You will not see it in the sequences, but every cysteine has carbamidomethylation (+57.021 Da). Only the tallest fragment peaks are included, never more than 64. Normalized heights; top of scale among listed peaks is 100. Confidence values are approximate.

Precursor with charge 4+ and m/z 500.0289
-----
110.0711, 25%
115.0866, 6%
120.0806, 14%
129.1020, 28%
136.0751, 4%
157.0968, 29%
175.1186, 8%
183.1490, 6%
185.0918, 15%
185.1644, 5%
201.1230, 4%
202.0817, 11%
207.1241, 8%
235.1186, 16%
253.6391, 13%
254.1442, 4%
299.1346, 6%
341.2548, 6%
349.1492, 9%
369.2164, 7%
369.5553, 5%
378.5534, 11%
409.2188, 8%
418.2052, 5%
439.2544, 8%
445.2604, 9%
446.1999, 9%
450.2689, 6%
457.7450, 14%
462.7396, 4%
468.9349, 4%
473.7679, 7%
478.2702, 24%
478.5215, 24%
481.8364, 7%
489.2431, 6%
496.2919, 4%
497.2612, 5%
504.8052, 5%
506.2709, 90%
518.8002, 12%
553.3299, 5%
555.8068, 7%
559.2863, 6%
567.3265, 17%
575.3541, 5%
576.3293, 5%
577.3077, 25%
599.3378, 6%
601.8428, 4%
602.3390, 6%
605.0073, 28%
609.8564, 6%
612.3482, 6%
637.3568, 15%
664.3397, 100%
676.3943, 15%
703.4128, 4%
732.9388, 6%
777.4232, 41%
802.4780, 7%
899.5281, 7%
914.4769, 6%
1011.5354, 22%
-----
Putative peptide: SPSNFLKLVPHLSAPFSR, probability 99%
Modifications: none; Precursor error: -1.5 ppm; Share of listed intensity explained: 75%; Precursor neutral mass: 1996.086 Da; Residues whose order the peaks leave open: S3-F5, F16-S17
Ion assignments: 175.1186 -> y1, 409.2188 -> y3, 506.2709 -> y4, 253.6391 -> y4 2+, 577.3077 -> y5, 664.3397 -> y6, 777.4232 -> y7, 914.4769 -> y8, 457.7450 -> y8 2+, 1011.5354 -> y9, 555.8068 -> y10 2+, 612.3482 -> y11 2+, 676.3943 -> y12 2+, 732.9388 -> y13 2+, 605.0073 -> y16 3+, 637.3568 -> y17 3+, 478.2702 -> y17 4+, 185.0918 -> b2, 445.2604 -> b12 3+, 489.2431 -> y4-NH3, 497.2612 -> y9-H2O 2+, 157.0968 -> a2, 201.1230 -> internal LS, 202.0817 -> internal SN, 207.1241 -> internal PH-CO, 235.1186 -> internal PH, 299.1346 -> internal PSN, 341.2548 -> internal KLV, 349.1492 -> internal SNF, 446.1999 -> internal PSNF, 559.2863 -> internal PSNFL, 110.0711 -> immonium H, 120.0806 -> immonium F, 478.5215 -> y17 4+ iso1

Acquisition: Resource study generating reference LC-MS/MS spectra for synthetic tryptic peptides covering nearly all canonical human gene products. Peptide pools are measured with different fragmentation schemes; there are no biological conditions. Sample conditions: run type: standard. Spectra were acquired by HCD fragmentation. Origin: chemical peptide synthesis.